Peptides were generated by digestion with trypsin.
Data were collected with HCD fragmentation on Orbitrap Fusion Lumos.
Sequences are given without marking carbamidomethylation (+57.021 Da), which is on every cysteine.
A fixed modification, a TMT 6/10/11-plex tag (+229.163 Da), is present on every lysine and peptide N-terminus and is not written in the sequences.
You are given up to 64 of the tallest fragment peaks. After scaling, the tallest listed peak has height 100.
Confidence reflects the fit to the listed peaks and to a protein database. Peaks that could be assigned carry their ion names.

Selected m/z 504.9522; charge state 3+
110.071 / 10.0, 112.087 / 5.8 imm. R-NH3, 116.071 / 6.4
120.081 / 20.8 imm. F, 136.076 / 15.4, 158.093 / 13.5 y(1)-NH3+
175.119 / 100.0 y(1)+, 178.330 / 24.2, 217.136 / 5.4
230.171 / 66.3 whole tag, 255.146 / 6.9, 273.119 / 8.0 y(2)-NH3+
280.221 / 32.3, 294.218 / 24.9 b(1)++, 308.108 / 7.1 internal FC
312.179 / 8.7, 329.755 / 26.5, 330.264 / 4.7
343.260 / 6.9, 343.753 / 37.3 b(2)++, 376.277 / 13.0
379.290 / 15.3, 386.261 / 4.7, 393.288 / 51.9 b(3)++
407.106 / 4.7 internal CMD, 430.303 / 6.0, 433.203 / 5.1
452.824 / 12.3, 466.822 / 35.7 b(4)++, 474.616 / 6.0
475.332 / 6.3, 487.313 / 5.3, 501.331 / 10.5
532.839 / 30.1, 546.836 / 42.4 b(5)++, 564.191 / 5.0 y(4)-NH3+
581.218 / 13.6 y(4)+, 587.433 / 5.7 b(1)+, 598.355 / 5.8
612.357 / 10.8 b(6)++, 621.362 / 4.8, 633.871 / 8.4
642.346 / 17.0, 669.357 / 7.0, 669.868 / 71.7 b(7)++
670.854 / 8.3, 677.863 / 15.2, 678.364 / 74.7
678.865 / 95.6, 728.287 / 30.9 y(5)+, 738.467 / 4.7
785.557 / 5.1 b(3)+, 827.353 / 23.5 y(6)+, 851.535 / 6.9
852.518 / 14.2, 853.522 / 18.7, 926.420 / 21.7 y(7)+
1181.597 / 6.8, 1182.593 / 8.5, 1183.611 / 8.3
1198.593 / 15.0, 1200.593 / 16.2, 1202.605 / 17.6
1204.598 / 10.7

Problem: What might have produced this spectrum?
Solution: KVVFCMDR - very strong, 99%

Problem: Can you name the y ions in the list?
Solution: y1, y4, y5, y6 and y7.